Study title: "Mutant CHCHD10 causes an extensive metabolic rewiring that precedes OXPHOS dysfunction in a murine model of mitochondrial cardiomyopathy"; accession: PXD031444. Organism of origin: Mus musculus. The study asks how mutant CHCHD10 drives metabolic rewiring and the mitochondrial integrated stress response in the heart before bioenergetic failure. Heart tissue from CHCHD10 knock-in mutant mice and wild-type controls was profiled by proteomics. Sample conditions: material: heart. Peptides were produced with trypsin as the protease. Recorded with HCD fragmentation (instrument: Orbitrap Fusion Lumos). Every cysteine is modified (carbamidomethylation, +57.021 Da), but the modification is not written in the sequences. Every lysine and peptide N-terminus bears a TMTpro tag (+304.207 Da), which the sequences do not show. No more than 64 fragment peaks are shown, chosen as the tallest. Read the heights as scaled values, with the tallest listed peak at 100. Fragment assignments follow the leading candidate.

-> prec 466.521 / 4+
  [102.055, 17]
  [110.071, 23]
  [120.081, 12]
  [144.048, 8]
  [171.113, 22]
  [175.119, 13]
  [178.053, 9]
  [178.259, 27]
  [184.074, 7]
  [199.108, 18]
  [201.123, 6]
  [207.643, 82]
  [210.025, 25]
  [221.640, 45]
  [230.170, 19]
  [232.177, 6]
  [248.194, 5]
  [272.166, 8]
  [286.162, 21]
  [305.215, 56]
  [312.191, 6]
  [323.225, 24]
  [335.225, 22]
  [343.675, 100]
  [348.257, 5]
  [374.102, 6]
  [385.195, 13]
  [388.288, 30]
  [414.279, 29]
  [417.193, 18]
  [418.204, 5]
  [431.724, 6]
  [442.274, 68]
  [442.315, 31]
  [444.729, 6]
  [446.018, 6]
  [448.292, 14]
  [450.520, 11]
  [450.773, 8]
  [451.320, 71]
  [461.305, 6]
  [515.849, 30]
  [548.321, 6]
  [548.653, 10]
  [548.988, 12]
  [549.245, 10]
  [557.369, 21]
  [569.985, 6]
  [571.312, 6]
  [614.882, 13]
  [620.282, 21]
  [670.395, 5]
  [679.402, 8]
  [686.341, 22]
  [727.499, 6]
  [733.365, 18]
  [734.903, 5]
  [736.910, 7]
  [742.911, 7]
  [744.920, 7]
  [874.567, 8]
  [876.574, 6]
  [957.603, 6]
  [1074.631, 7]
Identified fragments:
- 451.320: y1
- 442.315: y2²⁺
- 515.849: y3²⁺
- 442.274: b1
- 221.640: b1²⁺
- 571.312: b2
- 286.162: b2²⁺
- 686.341: b3
- 343.675: b3²⁺
- 417.193: b4²⁺
- 414.279: a1
- 450.520: precursor-CH4SO⁴⁺
- 102.055: imm E
- 110.071: imm H
- 120.081: imm F
- 305.215: intact tag
- 450.773: precursor-CH4SO⁴⁺+i
Match: HEDM(ox)FKK
Estimated confidence: near certain, 99%
Formula: C65[13C]21H138N14[15N]6O22S | Intensity explained: 49% | From protein: C-reactive protein (Crp, P14847) | Location: 20-26 | Species: Mus musculus | Neutral mass: 1862.055 Da